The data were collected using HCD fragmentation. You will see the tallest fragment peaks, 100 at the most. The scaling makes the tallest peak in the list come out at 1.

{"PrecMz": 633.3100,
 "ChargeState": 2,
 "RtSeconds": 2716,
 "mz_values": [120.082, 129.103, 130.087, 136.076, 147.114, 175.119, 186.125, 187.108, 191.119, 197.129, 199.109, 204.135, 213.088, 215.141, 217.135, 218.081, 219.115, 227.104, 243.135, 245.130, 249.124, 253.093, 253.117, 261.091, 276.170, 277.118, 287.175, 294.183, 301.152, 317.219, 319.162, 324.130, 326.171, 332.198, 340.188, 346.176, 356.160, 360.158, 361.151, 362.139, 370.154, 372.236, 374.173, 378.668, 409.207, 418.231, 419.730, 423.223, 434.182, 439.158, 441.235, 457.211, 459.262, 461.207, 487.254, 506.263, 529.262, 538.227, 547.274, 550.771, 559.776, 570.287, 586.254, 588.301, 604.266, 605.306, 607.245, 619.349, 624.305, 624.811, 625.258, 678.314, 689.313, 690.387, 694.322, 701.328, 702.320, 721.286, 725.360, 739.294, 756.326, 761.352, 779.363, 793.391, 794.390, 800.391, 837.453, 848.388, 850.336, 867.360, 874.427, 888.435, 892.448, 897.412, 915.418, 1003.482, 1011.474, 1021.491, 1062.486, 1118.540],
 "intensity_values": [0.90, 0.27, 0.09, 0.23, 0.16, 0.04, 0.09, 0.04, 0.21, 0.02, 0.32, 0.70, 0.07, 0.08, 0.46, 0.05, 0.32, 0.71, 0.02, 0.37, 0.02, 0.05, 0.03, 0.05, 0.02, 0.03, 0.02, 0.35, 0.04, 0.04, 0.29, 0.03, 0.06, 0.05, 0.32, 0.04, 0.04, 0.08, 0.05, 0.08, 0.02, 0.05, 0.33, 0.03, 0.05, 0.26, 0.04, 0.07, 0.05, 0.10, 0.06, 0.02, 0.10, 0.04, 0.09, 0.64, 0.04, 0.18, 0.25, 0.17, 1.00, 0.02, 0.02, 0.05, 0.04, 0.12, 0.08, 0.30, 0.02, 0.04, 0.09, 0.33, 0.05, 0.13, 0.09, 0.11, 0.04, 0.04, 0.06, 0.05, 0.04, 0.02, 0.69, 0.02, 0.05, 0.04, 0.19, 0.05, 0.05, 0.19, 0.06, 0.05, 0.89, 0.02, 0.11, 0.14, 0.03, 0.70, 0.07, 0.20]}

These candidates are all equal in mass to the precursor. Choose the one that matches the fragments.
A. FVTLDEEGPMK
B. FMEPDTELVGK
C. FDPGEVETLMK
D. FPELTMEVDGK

D.

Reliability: confident
Identified fragments: 120.082 imm. F, 129.103 y1-18, 130.087 y1-17, 147.114 y1, 186.125 y2-18, 187.108 y2-17, 197.129 LT-18 internal, 199.109 PE-28 internal, 204.135 y2, 215.141 LT internal, 217.135 a2, 227.104 PE internal, 243.135 EL internal, 245.130 b2, 261.091 ME internal, 301.152 y3-18, 319.162 y3, 340.188 PEL internal, 346.176 a3, 356.160 b3-18, 360.158 MEV internal, 362.139 TME internal, 374.173 b3, 418.231 y4, 441.235 PELT internal, 459.262 a4, 461.207 TMEV internal, 487.254 b4, 529.262 y5-18, 547.274 y5, 550.771 y10-18(2+), 559.776 y10(2+), 588.301 b5, 624.305 precursor-18(2+), 678.314 y6, 761.352 y7-18, 779.363 y7, 848.388 b7, 892.448 y8, 1003.482 y9-18, 1021.491 y9, 1062.486 b9, 1118.540 y10